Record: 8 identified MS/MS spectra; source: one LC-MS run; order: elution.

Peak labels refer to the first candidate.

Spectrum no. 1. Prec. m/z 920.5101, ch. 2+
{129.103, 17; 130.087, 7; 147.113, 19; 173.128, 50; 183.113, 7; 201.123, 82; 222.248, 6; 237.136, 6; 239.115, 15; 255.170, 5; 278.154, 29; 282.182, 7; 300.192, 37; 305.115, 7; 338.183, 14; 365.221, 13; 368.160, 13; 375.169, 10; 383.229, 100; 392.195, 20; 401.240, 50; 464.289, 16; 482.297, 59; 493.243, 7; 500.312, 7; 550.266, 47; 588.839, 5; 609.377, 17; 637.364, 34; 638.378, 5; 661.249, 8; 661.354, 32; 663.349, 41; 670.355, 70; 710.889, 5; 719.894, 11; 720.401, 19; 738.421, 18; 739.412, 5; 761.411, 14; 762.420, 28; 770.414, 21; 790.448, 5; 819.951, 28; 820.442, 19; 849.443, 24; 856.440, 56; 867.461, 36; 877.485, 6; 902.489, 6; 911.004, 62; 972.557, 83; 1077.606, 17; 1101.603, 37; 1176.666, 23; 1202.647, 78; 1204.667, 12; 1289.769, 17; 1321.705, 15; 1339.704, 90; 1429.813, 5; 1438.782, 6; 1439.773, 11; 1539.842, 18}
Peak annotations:
ion	m/z
y1 +K	147.113
y2 +M	278.154
y3 +N	392.195
y4 +T	493.243
y5 +G	550.266
y6 +L	663.349
y7 +V	762.420
y9 +PI	972.557
y10 +E	1101.603
y11 +T	1202.647
y12 +H	1339.704
y12^2	670.355
y13 +V	1438.782
y13^2	719.894
y14 +T	1539.842
y14^2	770.414
y15^2 +V	819.951
b2 +SI	201.123
b3 +V	300.192
b4 +T	401.240
b5 +V	500.312
b6 +H	637.364
b7 +T	738.421
b8 +E	867.461
b10 +PI	1077.606
b11 +V	1176.666
b11^2	588.839
b12 +L	1289.769
y1-18	129.103
y1-17	130.087
y3-17	375.169
y12-18	1321.705
y12-18^2	661.354
y13-18^2	710.889
y14-18^2	761.411
b2-18	183.113
b3-18	282.182
b4-18	383.229
b5-18	482.297
b7-18	720.401
b8-18	849.443
b14-18	1429.813
a2	173.128
a6	609.377
precursor-18^2	911.004
internal VH	237.136
internal HT	239.115
internal TVH	338.183
internal HTE	368.160
y13+i	1439.773
Possible peptides:
#1 SIVTVHTEPIVLGTNMK isolated at M+1: 0.99

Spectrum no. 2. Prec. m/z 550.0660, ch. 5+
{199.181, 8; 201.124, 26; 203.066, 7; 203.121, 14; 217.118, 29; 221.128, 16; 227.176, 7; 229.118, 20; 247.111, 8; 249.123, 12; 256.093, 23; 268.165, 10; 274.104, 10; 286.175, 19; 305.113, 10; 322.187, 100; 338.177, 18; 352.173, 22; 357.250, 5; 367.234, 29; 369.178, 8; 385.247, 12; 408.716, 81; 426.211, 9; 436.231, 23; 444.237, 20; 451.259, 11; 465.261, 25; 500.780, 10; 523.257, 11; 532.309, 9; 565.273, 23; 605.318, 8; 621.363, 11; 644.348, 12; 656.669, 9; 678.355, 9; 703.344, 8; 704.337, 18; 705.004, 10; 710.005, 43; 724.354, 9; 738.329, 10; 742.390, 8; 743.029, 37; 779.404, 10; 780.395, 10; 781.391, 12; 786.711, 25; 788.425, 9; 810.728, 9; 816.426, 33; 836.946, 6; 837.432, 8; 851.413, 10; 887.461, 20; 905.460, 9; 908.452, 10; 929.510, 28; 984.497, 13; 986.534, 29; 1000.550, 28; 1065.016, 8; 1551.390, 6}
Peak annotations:
ion	m/z
y3 +FNR	436.231
y4 +E	565.273
y5 +L	678.355
y6 +T	779.404
y7 +E	908.452
y8^2 +H	523.257
y12^2	780.395
y14^2 +HL	905.460
y16^2 +GT	984.497
y16^3	656.669
y17^3 +C[+57.0215]	710.005
y18^3 +V	743.029
y19^3 +M	786.711
b2 +ID	229.118
b4-18	369.178
a2	201.124
internal DSA-18	256.093
internal DSA	274.104
Possible peptides:
#1 IDSAMVC[+57.0215]GTHLITHYHETLEFNR isolated at M+2: 0.99

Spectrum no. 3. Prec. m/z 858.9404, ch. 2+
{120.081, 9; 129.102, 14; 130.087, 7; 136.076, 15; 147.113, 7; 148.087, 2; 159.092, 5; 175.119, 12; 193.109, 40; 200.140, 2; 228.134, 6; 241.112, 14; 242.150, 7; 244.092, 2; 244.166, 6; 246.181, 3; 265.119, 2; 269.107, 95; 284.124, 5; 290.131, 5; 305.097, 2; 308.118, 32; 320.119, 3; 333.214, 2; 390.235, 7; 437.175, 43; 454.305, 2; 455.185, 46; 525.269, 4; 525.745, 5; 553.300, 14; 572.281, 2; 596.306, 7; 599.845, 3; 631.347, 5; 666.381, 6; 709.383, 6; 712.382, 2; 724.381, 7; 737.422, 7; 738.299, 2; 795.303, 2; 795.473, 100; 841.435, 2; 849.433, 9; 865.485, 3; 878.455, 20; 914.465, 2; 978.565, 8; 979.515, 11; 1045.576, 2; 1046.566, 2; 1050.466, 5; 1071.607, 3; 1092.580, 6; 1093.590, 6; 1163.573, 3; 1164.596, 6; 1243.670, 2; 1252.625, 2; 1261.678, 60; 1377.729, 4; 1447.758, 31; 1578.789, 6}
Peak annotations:
ion	m/z
y1 +K	147.113
y2 +V	246.181
y3 +S	333.214
y4 +G	390.235
y5 +Y	553.300
y6 +I	666.381
y7 +A	737.422
y8 +Q	865.485
y9 +L	978.565
y10 +D	1093.590
y12 +PA	1261.678
y12^2	631.347
y13 +W	1447.758
y13^2	724.381
y14 +M	1578.789
b2 +HM	269.107
b3 +W	455.185
b6 +PAD	738.299
b9^2 +LQA	525.745
b10 +I	1163.573
y1-18	129.102
y1-17	130.087
y12-18	1243.670
b3-18	437.175
a2	241.112
precursor-18^2	849.433
internal LQ	242.150
internal PAD	284.124
internal PADLQ	525.269
internal PADLQA	596.306
imm(Y)	136.076
imm(W)	159.092
Possible peptides:
#1 HMWPADLQAIYGSVK isolated at M+1: 0.90

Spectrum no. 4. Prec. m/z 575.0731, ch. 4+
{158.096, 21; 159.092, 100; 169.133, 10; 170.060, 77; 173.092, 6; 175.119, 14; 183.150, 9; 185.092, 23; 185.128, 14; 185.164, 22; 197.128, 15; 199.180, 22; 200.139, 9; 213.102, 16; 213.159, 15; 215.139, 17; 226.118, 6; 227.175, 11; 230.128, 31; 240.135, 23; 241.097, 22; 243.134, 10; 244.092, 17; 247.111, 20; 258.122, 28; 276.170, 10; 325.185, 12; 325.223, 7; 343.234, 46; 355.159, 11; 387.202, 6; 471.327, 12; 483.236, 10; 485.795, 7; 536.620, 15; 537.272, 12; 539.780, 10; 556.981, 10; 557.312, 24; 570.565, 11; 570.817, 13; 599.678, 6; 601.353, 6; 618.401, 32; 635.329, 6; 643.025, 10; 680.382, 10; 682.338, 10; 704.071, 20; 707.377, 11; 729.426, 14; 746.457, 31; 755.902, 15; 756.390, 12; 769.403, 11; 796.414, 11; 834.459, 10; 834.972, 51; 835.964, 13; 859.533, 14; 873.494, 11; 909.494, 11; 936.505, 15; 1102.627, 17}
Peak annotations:
ion	m/z
y3 +PVK	343.234
y4 +K	471.327
y5 +F	618.401
y6 +Q	746.457
y7 +L	859.533
y9 +DQ	1102.627
y10^2 +V	601.353
y14^2	834.972
y14^3	556.981
y15^3 +K	599.678
y17^3 +IE	680.382
y18^3 +A	704.071
b2 +WA	258.122
y3-18	325.223
y6-17	729.426
y8-17^2	485.795
b6-18	707.377
b8-17^2	483.236
b9-17^2	539.780
a2	230.128
precursor-17^4	570.565
internal PV-28	169.133
internal AI	185.128
internal LV-28	185.164
internal PV	197.128
internal LV	213.159
internal IE-28	215.139
internal PQ	226.118
internal IE	243.134
internal DQ	244.092
internal FK	276.170
internal PQE	355.159
internal PQELVD	682.338
imm(W)	159.092
y14^3+i	557.312
precursor-17^4+i	570.817
Possible peptides:
#1 WAIEKPQELVDQLQFKPVK isolated at M+1: 0.99

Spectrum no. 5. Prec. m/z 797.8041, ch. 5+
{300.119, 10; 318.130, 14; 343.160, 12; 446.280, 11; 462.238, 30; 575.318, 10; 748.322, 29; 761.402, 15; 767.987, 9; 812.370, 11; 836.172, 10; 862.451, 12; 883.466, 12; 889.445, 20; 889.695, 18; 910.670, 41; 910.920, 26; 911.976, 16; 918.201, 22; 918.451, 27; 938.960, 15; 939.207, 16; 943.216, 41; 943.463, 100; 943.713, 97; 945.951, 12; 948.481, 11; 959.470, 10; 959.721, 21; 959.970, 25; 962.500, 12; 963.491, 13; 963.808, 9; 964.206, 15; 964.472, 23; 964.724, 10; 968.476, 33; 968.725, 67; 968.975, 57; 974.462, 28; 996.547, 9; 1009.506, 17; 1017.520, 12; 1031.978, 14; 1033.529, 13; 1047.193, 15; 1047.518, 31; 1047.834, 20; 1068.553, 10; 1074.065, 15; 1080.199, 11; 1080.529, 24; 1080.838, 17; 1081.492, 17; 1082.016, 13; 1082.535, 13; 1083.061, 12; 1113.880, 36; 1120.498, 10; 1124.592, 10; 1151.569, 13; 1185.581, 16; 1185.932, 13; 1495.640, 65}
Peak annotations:
ion	m/z
y3 +WIK	446.280
y4 +E	575.318
y5 +W	761.402
y8 +EDD	1120.498
y11 +PYD	1495.640
y11^2	748.322
y12^2 +K	812.370
y15^2 +PGL	945.951
y16^2 +G	974.462
y17^2 +D	1031.978
y18^2 +V	1081.492
y24^3	963.491
y26^3 +NH	1047.193
y27^3 +V	1080.199
y28^3 +T	1113.880
y29^3 +I	1151.569
b15^2	862.451
b16^2 +V	911.976
b21^2	1124.592
internal TTD-18	300.119
internal TTD	318.130
y27^3+i	1080.529
Possible peptides:
#1 ITTDTITVNHFRPNLVVDGPGLKPYDEDDWEWIK isolated at M+1: 0.99

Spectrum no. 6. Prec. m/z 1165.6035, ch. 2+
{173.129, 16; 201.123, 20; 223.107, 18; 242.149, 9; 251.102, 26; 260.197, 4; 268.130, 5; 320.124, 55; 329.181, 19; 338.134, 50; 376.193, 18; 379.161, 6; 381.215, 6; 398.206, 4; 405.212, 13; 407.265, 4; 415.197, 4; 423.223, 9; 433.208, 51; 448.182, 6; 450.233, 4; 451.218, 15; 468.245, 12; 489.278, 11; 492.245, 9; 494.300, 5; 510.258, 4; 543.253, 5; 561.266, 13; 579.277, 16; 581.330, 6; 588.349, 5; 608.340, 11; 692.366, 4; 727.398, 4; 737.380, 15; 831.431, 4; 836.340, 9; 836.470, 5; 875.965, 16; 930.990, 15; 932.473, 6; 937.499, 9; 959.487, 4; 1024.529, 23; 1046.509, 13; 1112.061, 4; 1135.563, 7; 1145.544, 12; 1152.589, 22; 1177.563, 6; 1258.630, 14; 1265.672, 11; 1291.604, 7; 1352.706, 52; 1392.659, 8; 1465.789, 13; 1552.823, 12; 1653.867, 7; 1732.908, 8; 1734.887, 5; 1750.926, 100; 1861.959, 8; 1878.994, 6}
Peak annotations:
ion	m/z
y2 +IK	260.197
y3 +F	407.265
y4 +S	494.300
y5 +N	608.340
y6 +E	737.380
y8 +TV	937.499
y9 +S	1024.529
y10 +Q	1152.589
y11 +I	1265.672
y12 +S	1352.706
y13 +I	1465.789
y14 +S	1552.823
y15 +T	1653.867
y16 +P	1750.926
y16^2	875.965
y17 +Q	1878.994
b2 +SY	251.102
b3 +S	338.134
b4 +I	451.218
b5 +Q	579.277
y10-17	1135.563
y16-18	1732.908
y17-17	1861.959
y17-18^2	930.990
b3-18	320.124
b4-18	433.208
b5-18	561.266
b9-18	959.487
b10-18	1046.509
a2	223.107
a4	423.223
internal SI-28	173.129
internal SI	201.123
internal IQ	242.149
internal SIQ	329.181
internal YSIQ	492.245
Possible peptides:
#1 SYSIQPTSISIQSTVENSFIK isolated at M+1: 0.99

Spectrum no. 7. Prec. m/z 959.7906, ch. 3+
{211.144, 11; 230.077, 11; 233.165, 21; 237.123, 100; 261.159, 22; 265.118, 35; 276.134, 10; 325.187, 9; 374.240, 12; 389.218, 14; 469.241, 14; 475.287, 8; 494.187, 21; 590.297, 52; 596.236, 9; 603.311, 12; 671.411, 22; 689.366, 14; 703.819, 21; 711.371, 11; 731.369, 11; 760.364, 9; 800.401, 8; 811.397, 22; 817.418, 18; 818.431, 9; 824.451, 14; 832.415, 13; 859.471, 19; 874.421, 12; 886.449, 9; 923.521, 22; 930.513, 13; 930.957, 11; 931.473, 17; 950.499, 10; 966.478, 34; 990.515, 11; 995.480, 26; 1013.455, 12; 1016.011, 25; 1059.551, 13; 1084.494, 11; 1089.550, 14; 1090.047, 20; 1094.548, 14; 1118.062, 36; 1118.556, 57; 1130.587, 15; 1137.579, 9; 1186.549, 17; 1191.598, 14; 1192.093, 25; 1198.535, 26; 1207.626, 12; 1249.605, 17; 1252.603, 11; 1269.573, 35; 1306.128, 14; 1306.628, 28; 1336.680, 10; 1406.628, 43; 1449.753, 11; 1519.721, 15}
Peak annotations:
ion	m/z
y7	811.397
y9 +SD	1013.455
y10 +A	1084.494
y11 +N	1198.535
y12 +A	1269.573
y13 +H	1406.628
y13^2	703.819
y14 +I	1519.721
y14^2	760.364
y16^2 +DI	874.421
y17^2 +L	930.957
y18^2 +A	966.478
y19^2 +V	1016.011
y20^2 +F	1089.550
y21^2 +G	1118.062
y22^2 +F	1191.598
y24^2 +ND	1306.128
b2 +TY	265.118
b4 +ND	494.187
a2	237.123
internal ND	230.077
y20^2+i	1090.047
y21^2+i	1118.556
y22^2+i	1192.093
y24^2+i	1306.628
Possible peptides:
#1 TYNDFGFVALDIIHANASDSGEYTVR isolated at M+2: 0.99

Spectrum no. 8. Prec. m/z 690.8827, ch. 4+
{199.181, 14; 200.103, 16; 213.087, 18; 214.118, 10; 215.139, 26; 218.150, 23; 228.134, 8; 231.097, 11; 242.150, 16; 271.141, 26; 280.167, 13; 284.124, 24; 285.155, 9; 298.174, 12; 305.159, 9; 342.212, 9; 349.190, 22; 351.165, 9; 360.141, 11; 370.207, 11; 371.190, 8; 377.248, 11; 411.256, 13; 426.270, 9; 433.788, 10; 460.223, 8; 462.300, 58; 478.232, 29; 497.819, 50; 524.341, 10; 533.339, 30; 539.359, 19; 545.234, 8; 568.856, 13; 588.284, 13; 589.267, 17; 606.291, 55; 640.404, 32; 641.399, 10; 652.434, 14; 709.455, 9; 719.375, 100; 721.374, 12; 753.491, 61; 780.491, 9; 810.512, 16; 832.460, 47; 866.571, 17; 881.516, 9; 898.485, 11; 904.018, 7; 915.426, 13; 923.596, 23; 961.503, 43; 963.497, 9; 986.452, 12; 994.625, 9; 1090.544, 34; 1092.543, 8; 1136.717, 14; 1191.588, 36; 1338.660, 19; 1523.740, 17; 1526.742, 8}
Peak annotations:
ion	m/z
y2 +AK	218.150
y3 +M	349.190
y4 +E	478.232
y5 +Q	606.291
y6 +I	719.375
y7 +I	832.460
y8 +E	961.503
y9 +E	1090.544
y10 +T	1191.588
y11 +F	1338.660
y14 +GGA	1523.740
b2 +TI	215.139
b6	640.404
b7 +L	753.491
b7^2	377.248
b8 +I	866.571
b8^2	433.788
b9 +G	923.596
b9^2	462.300
b10 +A	994.625
b10^2	497.819
b11^2 +A	533.339
b12^2 +A	568.856
y4-18	460.223
y5-18	588.284
y5-17	589.267
internal GAA	200.103
internal TE-18	213.087
internal AAA	214.118
internal AVG	228.134
internal TE	231.097
internal IQ	242.150
internal GAAA	271.141
internal PSI-18	280.167
internal AVGG	285.155
internal PSI	298.174
internal TEE	360.141
internal IQE	371.190
internal IKPS	426.270
internal PSILI	524.341
Possible peptides:
#1 TIKPSILIGAAAVGGAFTEEIIQEMAK isolated at M+2: 0.99

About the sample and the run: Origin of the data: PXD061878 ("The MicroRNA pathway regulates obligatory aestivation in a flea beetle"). organism=Psylliodes chrysocephalus. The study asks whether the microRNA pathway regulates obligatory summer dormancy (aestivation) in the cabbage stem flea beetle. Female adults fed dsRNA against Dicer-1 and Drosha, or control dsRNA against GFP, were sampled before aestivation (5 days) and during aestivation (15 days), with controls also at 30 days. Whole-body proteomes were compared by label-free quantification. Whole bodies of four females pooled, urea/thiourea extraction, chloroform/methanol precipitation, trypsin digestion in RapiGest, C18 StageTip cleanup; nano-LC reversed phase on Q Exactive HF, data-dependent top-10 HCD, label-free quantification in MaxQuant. Conditions of this sample: material: whole body, adult females (pool of 4). Proteolytic enzyme: trypsin. Acquired with HCD fragmentation.